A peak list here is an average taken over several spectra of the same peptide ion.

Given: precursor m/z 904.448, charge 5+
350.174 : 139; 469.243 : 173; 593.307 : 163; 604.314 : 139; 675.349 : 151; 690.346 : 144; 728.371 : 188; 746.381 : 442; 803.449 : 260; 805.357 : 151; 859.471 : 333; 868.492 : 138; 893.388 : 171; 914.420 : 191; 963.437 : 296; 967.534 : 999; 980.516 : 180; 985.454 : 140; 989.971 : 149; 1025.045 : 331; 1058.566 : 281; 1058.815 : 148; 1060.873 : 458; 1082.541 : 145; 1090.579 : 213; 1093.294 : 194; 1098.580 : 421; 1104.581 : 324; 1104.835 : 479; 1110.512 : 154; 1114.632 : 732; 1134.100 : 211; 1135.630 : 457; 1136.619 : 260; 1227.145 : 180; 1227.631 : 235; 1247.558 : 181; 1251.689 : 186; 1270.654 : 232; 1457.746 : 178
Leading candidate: FSQAGLAAIYDAEPGSN(deam)LTASGEAFDPTQLTAAHPTLPIPSYAR - 90%
Modified residues: deamidation on N17; Intensity explained: 52%; From protein: Endolytic peptidoglycan transglycosylase RlpA (rlpA, P10100); Residues: 77-120; Residues whose order the peaks leave open: S2-L6, Y10-A20, G22-E23, P27-T28, Q29-A33, P35-L37, P38-I39, P40-R44
Interpreted peaks:
350.174 : 139 (n/a); 469.243 : 173 (n/a); 593.307 : 163 (y5); 604.314 : 139 (b6); 675.349 : 151 (b7); 690.346 : 144 (n/a); 728.371 : 188 (b8-H2O); 746.381 : 442 (b8); 803.449 : 260 (y7); 805.357 : 151 (n/a); 859.471 : 333 (b9); 868.492 : 138 (y16 2+); 893.388 : 171 (n/a); 914.420 : 191 (n/a); 963.437 : 296 (n/a); 967.534 : 999 (y18 2+); 980.516 : 180 (n/a); 985.454 : 140 (n/a); 989.971 : 149 (n/a); 1025.045 : 331 (y19 2+); 1058.566 : 281 (n/a); 1058.815 : 148 (n/a); 1060.873 : 458 (n/a); 1082.541 : 145 (n/a); 1090.579 : 213 (n/a); 1093.294 : 194 (n/a); 1098.580 : 421 (y20 2+); 1104.581 : 324 (n/a); 1104.835 : 479 (n/a); 1110.512 : 154 (n/a); 1114.632 : 732 (y10); 1134.100 : 211 (y21 2+); 1135.630 : 457 (n/a); 1136.619 : 260 (n/a); 1227.145 : 180 (y23 2+); 1227.631 : 235 (y23 2+ iso1); 1247.558 : 181 (n/a); 1251.689 : 186 (y11); 1270.654 : 232 (y24 2+); 1457.746 : 178 (y43 3+)

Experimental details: The sample was prepared from Escherichia coli. Ion dissociation was performed by HCD.